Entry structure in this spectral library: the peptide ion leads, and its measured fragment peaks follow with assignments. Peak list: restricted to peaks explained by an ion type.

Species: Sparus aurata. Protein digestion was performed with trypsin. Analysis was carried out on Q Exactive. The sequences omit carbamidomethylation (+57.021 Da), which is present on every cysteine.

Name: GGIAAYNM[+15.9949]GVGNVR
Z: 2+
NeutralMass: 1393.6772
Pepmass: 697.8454
mz_array: [104.053,115.086,136.075,143.081,143.117,171.112,175.118,185.128,200.138,228.133,271.175,274.186,299.170,342.211,370.206,445.249,544.316,601.338,684.373,748.373,798.417,862.415,961.478,1025.477,1032.516,1096.514,1103.554,1167.550]
intensity_array: [12,10,65,10,11,12,47,9,26,100,26,13,51,36,22,61,12,70,20,21,55,52,63,60,43,41,20,22]
assignment: ["imm M","AA-CO internal","imm Y","AA internal","GI-CO internal","GI internal","y1","IA internal","a3","b3","a4","y2","b4","a5","b5","y4","y5","y6","y7-CH4SO","y7","y8-CH4SO","y8","y9-CH4SO","y9","y10-CH4SO","y10","y11-CH4SO","y11"]
Conf.: confident, 99%

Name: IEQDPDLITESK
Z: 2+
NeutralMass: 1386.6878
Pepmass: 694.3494
mz_array: [101.071,102.055,129.102,130.086,147.112,215.138,216.133,234.143,243.132,326.168,451.742,464.232,486.217,564.279,577.314,690.398,902.476,1017.504,1128.537,1145.558]
intensity_array: [49,32,100,11,26,83,20,30,51,15,14,48,11,21,18,19,97,31,19,20]
assignment: ["imm Q","imm E","y1-H2O","y1-NH3","y1","a2","y2-H2O","y2","b2","PDL internal","y8²⁺","y4","b4","y10-H2O²⁺","y5","y6","y8","y9","y10-NH3","y10"]
Conf.: confident, 99%

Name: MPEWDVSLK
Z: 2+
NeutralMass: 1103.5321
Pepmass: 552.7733
mz_array: [84.045,84.081,86.097,102.055,104.053,129.102,130.086,147.112,159.091,173.128,199.107,201.105,201.122,215.138,227.101,260.196,347.227,358.141,446.295,487.251,528.206,561.323,747.400,876.441,973.493]
intensity_array: [11,15,100,8,50,17,12,20,3,21,10,5,6,12,13,5,7,4,8,26,8,5,13,12,11]
assignment: ["imm E-H2O","imm K-NH3","imm L/I","imm E","imm M","y1-H2O","y1-NH3","y1","imm W","SL-CO internal","PE-CO internal","a2","SL internal","y4-NH3²⁺","PE internal","y2","y3","b3","y4","y8²⁺","PEWD internal","y5","y6","y7","y8"]
Conf.: confident, 99%